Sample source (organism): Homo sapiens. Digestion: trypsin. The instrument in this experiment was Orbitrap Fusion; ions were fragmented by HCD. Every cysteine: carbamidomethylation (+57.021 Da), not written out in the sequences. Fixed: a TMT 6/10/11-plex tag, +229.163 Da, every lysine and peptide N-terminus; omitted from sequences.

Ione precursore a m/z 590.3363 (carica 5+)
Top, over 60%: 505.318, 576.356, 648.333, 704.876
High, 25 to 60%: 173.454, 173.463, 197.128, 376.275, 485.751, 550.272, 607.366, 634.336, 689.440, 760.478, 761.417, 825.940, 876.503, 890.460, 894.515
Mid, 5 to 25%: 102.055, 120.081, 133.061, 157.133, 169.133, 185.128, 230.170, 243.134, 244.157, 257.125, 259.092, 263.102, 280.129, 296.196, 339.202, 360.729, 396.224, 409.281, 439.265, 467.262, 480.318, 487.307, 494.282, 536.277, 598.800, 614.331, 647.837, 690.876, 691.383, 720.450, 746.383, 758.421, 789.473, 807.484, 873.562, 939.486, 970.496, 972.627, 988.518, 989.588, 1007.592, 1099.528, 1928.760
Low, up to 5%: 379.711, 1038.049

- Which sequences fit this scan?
  AWRDPDEPVLLEEPVVLALAEK (near certain)

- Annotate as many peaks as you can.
  102.055 immonium E | 157.133 internal LA-CO | 169.133 internal PV-CO | 185.128 internal LA | 197.128 internal PV | 230.170 tag ion | 243.134 internal LE | 244.157 y2-H2O^2+ | 259.092 internal EE | 296.196 internal PVV | 376.275 y1 | 379.711 b4^2+ | 409.281 internal PVVL | 480.318 internal PVVLA | 485.751 b6^2+ | 487.307 y2-H2O | 505.318 y2 | 550.272 b7^2+ | 576.356 y3 | 598.800 b8^2+ | 648.333 b9^2+ | 689.440 y4 | 704.876 b10^2+ | 758.421 b4 | 760.478 y5 | 761.417 b11^2+ | 825.940 b12^2+ | 873.562 y6 | 890.460 b13^2+ | 970.496 b6 | 972.627 y7 | 988.518 b15^2+ | 989.588 y16^2+ | 1038.049 b16^2+ | 1099.528 b7

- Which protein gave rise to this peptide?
  Aldo-keto reductase family 1 member A1 (AKR1A1, P14550), residues 219 to 240.

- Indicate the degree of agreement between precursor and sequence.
  Taking 590.3367 as the calculated m/z, the error equals -0.7 ppm.

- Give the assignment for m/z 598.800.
  m/z 598.800 corresponds to b8^2+, i.e. the first 8 residues (AWRDPDEP), charge 2+.